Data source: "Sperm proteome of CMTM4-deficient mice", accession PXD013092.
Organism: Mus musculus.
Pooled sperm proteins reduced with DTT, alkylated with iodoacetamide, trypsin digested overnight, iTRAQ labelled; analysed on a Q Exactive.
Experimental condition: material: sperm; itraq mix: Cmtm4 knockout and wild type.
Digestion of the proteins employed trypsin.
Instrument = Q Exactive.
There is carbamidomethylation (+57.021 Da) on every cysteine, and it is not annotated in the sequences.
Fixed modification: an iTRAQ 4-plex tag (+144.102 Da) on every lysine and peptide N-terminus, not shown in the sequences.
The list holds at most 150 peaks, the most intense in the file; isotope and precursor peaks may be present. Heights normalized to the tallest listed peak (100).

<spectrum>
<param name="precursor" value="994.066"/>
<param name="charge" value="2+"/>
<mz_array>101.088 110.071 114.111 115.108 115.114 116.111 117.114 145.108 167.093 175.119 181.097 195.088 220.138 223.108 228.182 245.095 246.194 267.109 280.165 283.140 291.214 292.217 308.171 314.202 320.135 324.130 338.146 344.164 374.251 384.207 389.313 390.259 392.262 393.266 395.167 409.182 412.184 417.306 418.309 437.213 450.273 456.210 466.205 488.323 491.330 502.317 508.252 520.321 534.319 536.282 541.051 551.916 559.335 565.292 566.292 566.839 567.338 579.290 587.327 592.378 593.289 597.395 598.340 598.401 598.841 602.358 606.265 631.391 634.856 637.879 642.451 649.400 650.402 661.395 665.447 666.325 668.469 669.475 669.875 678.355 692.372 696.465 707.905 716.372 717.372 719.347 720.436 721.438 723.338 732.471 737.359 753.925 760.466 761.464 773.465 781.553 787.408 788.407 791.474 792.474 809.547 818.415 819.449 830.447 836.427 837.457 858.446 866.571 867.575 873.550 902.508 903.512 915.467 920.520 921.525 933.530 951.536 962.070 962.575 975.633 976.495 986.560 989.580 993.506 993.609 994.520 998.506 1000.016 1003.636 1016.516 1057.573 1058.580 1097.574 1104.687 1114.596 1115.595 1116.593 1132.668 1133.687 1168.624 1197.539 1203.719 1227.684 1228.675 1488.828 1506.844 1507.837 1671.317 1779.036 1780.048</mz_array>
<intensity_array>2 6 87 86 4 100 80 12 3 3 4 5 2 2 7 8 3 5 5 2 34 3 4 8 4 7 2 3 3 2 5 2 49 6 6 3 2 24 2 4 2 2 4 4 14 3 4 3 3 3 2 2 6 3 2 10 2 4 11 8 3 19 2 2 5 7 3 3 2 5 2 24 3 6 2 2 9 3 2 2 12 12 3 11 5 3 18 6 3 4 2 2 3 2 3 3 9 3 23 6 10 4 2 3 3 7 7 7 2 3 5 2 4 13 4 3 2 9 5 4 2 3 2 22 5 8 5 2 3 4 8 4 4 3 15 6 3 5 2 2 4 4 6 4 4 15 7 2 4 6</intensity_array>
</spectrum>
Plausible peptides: {"KPM(+15.99)VLGHEAAGTVTK": "fairly high"}
Molecular formula: C79[13C]9H151N22[15N]3O24S | Calculated mass: 1986.1298 Da | Share of listed intensity explained: 71% | Backbone bonds with an ion: 13 of 14 | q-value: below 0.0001 | From protein: Sorbitol dehydrogenase (Sord, Q64442) | Residues: 64-78 | Protein's organism: Mus musculus | Observed mass: 1986.117 Da | Order not shown by the fragments: P2-M3
Fragment annotation: 110.07 (imm(H)), 114.11 (reporter), 115.11 (reporter), 115.11 (reporter), 116.11 (reporter), 117.11 (reporter), 145.11 (cleaved tag), 167.09 (internal GH-CO), 195.09 (internal GH), 245.10 (internal PM(+15.99)), 267.11 (internal HE), 291.21 (y1+), 292.22 (y1+ 13C), 308.17 (internal LGH), 320.14 (internal HEA-H2O), 324.13 (internal GHE), 338.15 (internal HEA), 344.16 (internal PM(+15.99)V), 374.25 (y2-H2O+), 389.31 (a1+), 392.26 (y2+), 393.27 (y2+ 13C), 395.17 (internal GHEA), 409.18 (internal HEAA), 417.31 (b1+), 418.31 (b1+ 13C), 437.21 (internal LGHE), 491.33 (y3+), 534.32 (b7++), 592.38 (y4+), 597.40 (b3-CH4SO+), 598.40 (b3-CH4SO+ 13C), 598.84 (b8++), 631.39 (y5-H2O+), 649.40 (y5+), 650.40 (y5+ 13C), 661.40 (b3+), 669.88 (b10++), 696.47 (b4-CH4SO+), 720.44 (y6+), 721.44 (y6+ 13C), 732.47 (a4+), 760.47 (b4+), 761.46 (b4+ 13C), 773.47 (y7-H2O+), 791.47 (y7+), 792.47 (y7+ 13C), 809.55 (b5-CH4SO+), 866.57 (b6-CH4SO+), 867.58 (b6-CH4SO+ 13C), 873.55 (b5+), 902.51 (y8-H2O+), 903.51 (y8-H2O+ 13C), 920.52 (y8+), 921.53 (y8+ 13C), 962.07 (parent-CH4SO++), 962.58 (parent-CH4SO++ 13C), 1057.57 (y9+), 1058.58 (y9+ 13C), 1097.57 (y10-NH3+), 1114.60 (y10+), 1115.60 (y10+ 13C), 1116.59 (y10+ 13C2), 1132.67 (b8-CH4SO+), 1227.68 (y11+), 1506.84 (y14-CH4SO+), 1507.84 (y14-CH4SO+ 13C)